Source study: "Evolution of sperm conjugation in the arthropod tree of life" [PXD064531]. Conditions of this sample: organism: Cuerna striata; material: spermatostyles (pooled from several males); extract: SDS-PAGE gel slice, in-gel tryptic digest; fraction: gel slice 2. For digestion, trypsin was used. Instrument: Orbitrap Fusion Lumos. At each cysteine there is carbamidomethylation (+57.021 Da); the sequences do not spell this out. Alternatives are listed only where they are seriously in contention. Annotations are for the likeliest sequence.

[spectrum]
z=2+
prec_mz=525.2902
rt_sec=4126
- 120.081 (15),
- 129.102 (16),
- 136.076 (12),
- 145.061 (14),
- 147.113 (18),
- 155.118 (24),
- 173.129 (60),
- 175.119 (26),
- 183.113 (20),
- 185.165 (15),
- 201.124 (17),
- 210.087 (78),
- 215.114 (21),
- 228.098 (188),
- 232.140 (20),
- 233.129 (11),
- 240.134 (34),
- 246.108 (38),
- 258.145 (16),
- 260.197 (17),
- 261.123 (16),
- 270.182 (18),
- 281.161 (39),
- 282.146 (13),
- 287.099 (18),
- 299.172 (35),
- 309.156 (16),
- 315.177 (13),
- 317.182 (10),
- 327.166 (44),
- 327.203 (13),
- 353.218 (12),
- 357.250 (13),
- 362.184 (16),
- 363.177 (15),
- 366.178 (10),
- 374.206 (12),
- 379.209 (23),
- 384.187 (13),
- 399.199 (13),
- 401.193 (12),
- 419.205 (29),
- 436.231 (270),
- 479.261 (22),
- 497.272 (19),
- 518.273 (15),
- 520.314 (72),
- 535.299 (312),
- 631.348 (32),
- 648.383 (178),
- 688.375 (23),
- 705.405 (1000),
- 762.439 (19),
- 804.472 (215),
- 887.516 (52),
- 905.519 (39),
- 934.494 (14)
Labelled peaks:
m/z 175.119: y1 +R
m/z 232.140: y2 +G
m/z 379.209: y3 +F
m/z 436.231: y4 +G
m/z 535.299: y5 +V
m/z 648.383: y6 +L
m/z 705.405: y7 +G
m/z 804.472: y8 +V
m/z 905.519: y9 +T
m/z 145.061: b2 +GS
m/z 246.108: b3 +T
m/z 215.114: y2-NH3
m/z 362.184: y3-NH3
m/z 419.205: y4-NH3
m/z 518.273: y5-NH3
m/z 688.375: y7-NH3
m/z 887.516: y9-H2O
m/z 228.098: b3-H2O
m/z 327.166: b4-H2O
m/z 384.187: b5-H2O
m/z 497.272: b6-H2O
m/z 173.129: int TV-CO
m/z 183.113: int TV-H2O
m/z 201.124: int TV
m/z 240.134: int TVG-H2O
m/z 258.145: int TVG
m/z 270.182: int VGL
m/z 327.203: int GLVG
m/z 120.081: imm F
Possible sequences:
* GSTVGLVGFGR (confident)
Elemental formula: C46H76N14O14 | Precursor mass error: -0.7 ppm | Matched intensity: 82% | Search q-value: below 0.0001 | Protein: Glyoxylate reductase/hydroxypyruvate reductase (g.21840, A0A1B6G5C5) | Location: 14-24 | Observed mass: 1048.566 Da | Stretches of unproven order: G1-S2